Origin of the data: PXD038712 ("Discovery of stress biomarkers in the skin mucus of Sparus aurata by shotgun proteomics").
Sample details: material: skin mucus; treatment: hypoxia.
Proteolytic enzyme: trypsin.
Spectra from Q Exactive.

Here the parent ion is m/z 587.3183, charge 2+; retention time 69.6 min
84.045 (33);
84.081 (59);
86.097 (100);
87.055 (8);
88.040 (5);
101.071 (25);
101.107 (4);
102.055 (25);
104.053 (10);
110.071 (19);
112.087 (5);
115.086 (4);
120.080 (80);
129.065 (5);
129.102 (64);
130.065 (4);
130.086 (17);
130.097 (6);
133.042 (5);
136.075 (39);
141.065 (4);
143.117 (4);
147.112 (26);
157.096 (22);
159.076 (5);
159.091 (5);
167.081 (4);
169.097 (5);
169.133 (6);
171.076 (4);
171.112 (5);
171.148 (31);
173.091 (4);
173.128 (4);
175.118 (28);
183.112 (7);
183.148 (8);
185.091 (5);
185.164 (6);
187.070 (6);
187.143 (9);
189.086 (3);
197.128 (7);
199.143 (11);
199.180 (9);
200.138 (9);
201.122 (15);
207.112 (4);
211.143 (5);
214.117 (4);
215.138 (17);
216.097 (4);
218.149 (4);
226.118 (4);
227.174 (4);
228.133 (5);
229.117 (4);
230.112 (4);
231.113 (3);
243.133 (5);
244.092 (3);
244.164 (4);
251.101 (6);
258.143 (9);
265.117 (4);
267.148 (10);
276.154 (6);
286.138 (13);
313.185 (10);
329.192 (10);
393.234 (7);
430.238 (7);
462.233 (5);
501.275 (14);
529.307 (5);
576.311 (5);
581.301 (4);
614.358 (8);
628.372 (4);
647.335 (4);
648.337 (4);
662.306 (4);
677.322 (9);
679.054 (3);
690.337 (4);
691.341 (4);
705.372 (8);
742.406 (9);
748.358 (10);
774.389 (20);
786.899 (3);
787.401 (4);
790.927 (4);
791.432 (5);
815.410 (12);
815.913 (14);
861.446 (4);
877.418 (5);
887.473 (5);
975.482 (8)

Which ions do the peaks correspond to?
ion	m/z
y1 +K	147.112
y2 +E	276.154
y3 +W	462.233
y5 +SQ	677.322
y6 +A	748.358
y7 +L	861.446
y8 +N	975.482
b2 +VV	199.143
b3 +N	313.185
y1-H2O	129.102
y1-NH3	130.086
y2-H2O	258.143
a2	171.148
Imm-E-H2O	84.045
Imm-K-NH3	84.081
Imm-L/I	86.097
Imm-N	87.055
Imm-Q	101.071
Imm-K	101.107
Imm-E	102.055
Imm-W	159.091

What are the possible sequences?
VVNLASQWEK
Match probability: 99%
Also possible: none

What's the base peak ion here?
Peak at m/z 86.097, assigned Imm-L/I: the immonium ion of leucine or isoleucine.

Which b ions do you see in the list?
b2 and b3.

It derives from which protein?
Coiled-coil domain-containing protein 22 (CCDC22, A0A671VSZ0), residues 427 to 436.